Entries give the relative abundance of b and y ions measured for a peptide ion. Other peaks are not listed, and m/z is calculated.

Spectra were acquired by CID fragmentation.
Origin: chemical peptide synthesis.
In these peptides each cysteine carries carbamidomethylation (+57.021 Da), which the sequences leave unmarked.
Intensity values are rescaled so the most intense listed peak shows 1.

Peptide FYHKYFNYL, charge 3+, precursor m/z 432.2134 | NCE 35
132.102, 0.03 y1
295.165, 0.01 y2
424.221, 0.03 y6++
492.751, 0.02 y7++
500.737, 0.03 b7++
574.282, 0.05 y8++
582.269, 1.00 b8++

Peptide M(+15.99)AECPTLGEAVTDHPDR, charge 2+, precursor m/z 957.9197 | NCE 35
348.122, 0.09 b3
387.199, 0.29 y3
508.153, 0.11 b4
524.258, 0.69 y4
639.284, 0.11 y5
704.347, 0.17 y13++
706.253, 0.03 b6
740.332, 0.46 y6
784.362, 0.46 y14++
819.338, 0.26 b7
839.401, 0.29 y7
848.883, 0.31 y15++
876.359, 0.03 b8
884.402, 0.09 y16++
910.438, 0.26 y8
1005.402, 0.06 b9
1039.480, 0.14 y9
1076.439, 0.09 b10
1096.502, 1.00 y10
1175.507, 0.14 b11
1209.586, 0.17 y11
1276.555, 0.06 b12
1310.634, 0.06 y12
1391.582, 0.17 b13
1407.686, 0.74 y13
1528.641, 0.26 b14
1567.717, 0.11 y14
1740.720, 0.09 b16

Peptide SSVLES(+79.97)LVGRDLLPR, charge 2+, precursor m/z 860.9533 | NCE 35
272.172, 0.11 y2
385.256, 0.05 y3
387.224, 0.04 b4
463.283, 0.04 y8++
498.340, 0.61 y4
516.266, 0.05 b5
519.825, 0.12 y9++
554.774, 0.17 b10++
603.324, 0.10 y10++
612.287, 0.04 b11++
613.367, 0.17 y5
667.845, 0.02 y11++
668.829, 0.03 b12++
724.387, 0.14 y12++
725.371, 1.00 b13++
769.468, 0.10 y6
773.897, 0.04 b14++
773.921, 0.14 y13++
796.349, 0.25 b7
817.437, 0.35 y14++
826.489, 0.20 y7
925.558, 0.09 y8
1038.642, 0.08 y9
1108.540, 0.07 b10
1205.640, 0.04 y10
1223.567, 0.21 b11
1334.683, 0.01 y11
1336.651, 0.04 b12
1447.767, 0.02 y12
1449.735, 0.20 b13
1546.788, 0.02 b14

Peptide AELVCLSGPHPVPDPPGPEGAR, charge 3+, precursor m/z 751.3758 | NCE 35
314.171, 0.11 b3
342.177, 0.03 y7++
390.704, 0.24 y8++
413.239, 0.08 b4
496.743, 0.08 y10++
529.273, 0.02 y5
546.278, 0.02 y11++
573.270, 0.06 b5
586.294, 0.04 y6
594.804, 0.01 y12++
630.824, 0.06 b12++
663.333, 0.08 y13++
679.350, 0.04 b13++
683.347, 0.07 y7
686.354, 0.13 b6
711.860, 0.17 y14++
736.864, 0.18 b14++
740.371, 0.47 y15++
773.386, 0.12 b7
780.400, 0.51 y8
783.887, 0.43 y16++
785.390, 0.09 b15++
830.408, 0.04 b8
833.917, 0.02 b16++
840.429, 0.22 y17++
862.427, 0.01 b17++
895.427, 0.04 y9
920.444, 1.00 y18++
969.978, 0.49 y19++
975.475, 0.01 b19++
992.480, 0.09 y10
1003.986, 0.02 b20++
1026.520, 0.25 y20++
1064.519, 0.01 b10
1161.572, 0.01 b11
1188.601, 0.01 y12
1260.641, 0.06 b12
1472.720, 0.03 b14

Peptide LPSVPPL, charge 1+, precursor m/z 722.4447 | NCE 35
229.155, 0.11 y2
326.207, 1.00 y3
397.245, 0.03 b4
425.276, 0.02 y4
494.297, 0.03 b5
591.350, 0.03 b6
609.361, 0.04 y6